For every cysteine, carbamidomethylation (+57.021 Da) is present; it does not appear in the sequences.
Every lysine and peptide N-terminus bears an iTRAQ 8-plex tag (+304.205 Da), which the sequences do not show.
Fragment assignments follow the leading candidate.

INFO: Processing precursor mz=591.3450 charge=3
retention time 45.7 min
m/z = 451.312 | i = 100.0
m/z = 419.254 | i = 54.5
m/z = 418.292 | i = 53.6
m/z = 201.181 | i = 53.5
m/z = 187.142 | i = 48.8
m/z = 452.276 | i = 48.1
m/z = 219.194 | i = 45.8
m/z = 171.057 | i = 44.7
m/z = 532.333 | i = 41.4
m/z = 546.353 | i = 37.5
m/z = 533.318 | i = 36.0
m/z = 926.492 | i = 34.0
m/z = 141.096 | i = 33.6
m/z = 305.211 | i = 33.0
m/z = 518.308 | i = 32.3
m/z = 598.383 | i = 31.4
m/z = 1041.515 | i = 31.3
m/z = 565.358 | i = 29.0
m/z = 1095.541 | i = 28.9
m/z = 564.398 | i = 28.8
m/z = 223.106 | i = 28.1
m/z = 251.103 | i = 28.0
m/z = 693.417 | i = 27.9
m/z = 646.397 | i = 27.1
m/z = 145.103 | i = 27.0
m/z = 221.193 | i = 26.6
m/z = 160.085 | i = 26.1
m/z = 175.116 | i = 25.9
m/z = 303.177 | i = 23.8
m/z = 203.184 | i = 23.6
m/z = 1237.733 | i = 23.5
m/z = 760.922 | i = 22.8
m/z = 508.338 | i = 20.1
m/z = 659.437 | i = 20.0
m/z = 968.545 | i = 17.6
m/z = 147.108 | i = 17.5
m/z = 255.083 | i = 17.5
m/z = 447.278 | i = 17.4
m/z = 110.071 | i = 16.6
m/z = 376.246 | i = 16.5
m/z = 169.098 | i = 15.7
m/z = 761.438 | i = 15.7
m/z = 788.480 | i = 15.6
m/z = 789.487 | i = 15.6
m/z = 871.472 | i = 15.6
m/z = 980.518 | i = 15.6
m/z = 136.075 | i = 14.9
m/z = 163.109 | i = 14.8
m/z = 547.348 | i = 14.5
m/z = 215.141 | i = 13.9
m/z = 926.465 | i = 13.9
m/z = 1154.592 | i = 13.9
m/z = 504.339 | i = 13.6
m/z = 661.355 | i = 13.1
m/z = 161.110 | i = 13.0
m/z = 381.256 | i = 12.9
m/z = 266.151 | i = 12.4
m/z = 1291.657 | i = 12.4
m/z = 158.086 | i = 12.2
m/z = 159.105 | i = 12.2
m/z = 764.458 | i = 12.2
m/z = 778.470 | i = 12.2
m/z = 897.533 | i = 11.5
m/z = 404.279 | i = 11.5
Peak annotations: 305.211 = cleaved tag, 451.312 = y1, 452.276 = b1, 547.348 = b2-H2O, 564.398 = y2, 565.358 = b2, 693.417 = b3, 764.458 = b4, 980.518 = b6, 1095.541 = b7
Hits:
* FLQASEDLLK (99%)
Molecular formula: C67[13C]14H134N18[15N]2O23
Calculated mass: 1771.0341 Da
Mass error: -11.8 ppm
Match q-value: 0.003
Measured neutral mass: 1771.013 Da

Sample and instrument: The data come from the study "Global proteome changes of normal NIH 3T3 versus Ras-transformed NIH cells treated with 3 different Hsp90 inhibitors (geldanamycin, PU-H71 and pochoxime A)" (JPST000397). Taxonomy: Mus musculus. Sample details: material: cultured fibroblast cells; time: 24 h treatment; medium: DMEM with 10% fetal bovine serum; mixed in run: normal NIH-3T3 and Ras-transformed NIH-3T3 cells treated with vehicle (DMSO), geldanamycin, PU-H71 or pochoxime A. Digestion enzyme: trypsin. Data acquired on TripleTOF 5600.